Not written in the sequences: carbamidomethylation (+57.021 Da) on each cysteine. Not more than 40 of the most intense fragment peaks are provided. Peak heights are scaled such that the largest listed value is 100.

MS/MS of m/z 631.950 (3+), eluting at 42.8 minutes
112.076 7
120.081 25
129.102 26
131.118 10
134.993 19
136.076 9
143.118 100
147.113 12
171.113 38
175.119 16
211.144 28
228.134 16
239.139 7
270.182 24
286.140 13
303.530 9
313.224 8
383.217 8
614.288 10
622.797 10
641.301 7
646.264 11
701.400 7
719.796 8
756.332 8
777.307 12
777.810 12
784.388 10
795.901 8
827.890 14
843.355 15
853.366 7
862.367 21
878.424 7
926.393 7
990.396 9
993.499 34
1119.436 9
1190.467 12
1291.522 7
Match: none found
Precursor neutral mass: 1892.828 Da

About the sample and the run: Species of origin: Cohnella sp. Recorded for this sample: strain: 56 VKM B-36720; genome: JAZDQE000000000; material: culture supernatant (secretome); extract: in-gel tryptic digest. The proteins underwent trypsin digestion. Spectra were acquired by HCD fragmentation; the instrument was Q Exactive HF.